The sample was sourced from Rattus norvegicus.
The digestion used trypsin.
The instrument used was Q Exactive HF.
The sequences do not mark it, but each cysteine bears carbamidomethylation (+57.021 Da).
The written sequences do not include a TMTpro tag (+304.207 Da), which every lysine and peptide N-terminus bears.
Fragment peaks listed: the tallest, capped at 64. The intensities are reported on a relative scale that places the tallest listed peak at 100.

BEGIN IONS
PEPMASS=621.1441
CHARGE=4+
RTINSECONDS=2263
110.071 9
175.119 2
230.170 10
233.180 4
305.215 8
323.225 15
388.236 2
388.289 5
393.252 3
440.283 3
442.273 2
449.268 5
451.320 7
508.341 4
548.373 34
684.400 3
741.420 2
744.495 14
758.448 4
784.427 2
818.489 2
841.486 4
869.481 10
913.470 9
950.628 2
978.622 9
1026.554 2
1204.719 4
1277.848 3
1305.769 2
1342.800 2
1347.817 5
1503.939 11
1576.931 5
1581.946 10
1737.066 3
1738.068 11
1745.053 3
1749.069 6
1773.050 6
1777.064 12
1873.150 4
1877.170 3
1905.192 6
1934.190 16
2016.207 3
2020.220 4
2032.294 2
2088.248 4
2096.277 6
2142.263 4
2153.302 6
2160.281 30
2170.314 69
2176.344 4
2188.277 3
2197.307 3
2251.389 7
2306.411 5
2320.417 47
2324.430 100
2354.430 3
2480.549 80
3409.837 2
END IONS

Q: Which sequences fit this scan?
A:
- GSPKPETKPVPK	0.99

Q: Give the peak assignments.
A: 305.22: whole tag, 449.27: b2, 451.32: y1, 548.37: y2, 744.50: y4, 950.63: a4, 978.62: b4, 1204.72: b6, 1277.85: y6, 1305.77: b7, 1503.94: y8, 1738.07: b8, 1934.19: b10

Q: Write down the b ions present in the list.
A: b2, b4, b6, b7, b8 and b10.

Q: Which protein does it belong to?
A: Protein piccolo (Pclo, Q9JKS6), residues 813 to 824.

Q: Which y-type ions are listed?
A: y1, y2, y4, y6 and y8.